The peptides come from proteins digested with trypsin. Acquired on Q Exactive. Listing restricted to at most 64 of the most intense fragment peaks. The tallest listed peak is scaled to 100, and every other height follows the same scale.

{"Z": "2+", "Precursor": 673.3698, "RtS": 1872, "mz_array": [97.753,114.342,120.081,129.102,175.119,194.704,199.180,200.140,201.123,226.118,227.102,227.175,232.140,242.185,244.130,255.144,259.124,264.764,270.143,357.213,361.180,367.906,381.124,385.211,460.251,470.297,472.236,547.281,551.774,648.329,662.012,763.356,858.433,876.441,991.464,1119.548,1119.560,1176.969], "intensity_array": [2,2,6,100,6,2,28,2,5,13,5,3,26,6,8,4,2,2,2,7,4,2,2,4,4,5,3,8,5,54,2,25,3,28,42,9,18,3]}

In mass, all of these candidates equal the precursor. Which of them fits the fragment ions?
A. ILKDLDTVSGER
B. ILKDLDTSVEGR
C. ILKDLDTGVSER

B, namely ILKDLDTSVEGR. Matching the b and y ions to the spectrum gives 10 for A, 12 for B and 9 for C.

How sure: 99%
Annotation:
m/z 175.119: y1 +R
m/z 232.140: y2 +G
m/z 361.180: y3 +E
m/z 460.251: y4 +V
m/z 547.281: y5 +S
m/z 648.329: y6 +T
m/z 763.356: y7 +D
m/z 876.441: y8 +L
m/z 991.464: y9 +D
m/z 1119.560: y10 +K
m/z 227.175: b2 +IL
m/z 470.297: b4 +KD
m/z 858.433: y8-H2O
m/z 551.774: y10-NH3²⁺
m/z 199.180: a2
m/z 242.185: internal LK
m/z 244.130: internal KD
m/z 357.213: internal LKD
m/z 472.236: internal KDLD